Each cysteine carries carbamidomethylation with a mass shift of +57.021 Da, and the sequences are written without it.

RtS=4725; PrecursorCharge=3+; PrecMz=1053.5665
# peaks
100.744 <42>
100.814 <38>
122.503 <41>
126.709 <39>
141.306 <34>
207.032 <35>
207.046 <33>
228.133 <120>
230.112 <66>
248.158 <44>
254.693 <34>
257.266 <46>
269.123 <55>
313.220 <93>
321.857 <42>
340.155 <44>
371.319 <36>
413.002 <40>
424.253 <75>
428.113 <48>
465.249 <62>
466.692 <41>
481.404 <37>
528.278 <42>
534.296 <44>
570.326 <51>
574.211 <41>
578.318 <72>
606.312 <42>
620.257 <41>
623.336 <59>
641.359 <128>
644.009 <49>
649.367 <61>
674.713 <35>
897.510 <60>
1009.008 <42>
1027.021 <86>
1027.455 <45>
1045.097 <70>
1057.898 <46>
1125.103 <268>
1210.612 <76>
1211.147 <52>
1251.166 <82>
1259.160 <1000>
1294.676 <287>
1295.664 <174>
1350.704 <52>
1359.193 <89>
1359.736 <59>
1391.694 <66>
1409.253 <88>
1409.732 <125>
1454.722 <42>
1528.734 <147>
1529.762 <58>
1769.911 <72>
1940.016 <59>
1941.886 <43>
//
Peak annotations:
y7²⁺ 465.249
y12 1528.734
y14 1769.911
y16 1940.016
y19²⁺ 1125.103
y22²⁺ 1259.160
y23²⁺ 1294.676
y25²⁺ 1409.253
b3 228.133
b6 570.326
b7 641.359
b5-H2O 424.253
b27-H2O²⁺ 1409.732
int(TQ) 230.112
int(PGN) 269.123
Peptide: LGGLTQAPGNPVLAVQINQDKNFAFLEFR as its M+1 isotope
Probability correct: 90%
Modifications: none
Theoretical neutral mass: 3156.6720 Da
Bonds covered: 9 of 28
Protein: Splicing factor U2AF 65 kDa subunit (U2AF2, P26368)
Location: 175-203
Precursor neutral mass: 3157.678 Da (M+1 peak)

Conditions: Biological source: Homo sapiens. The peptides come from proteins digested with trypsin. Which fragmentation method? HCD.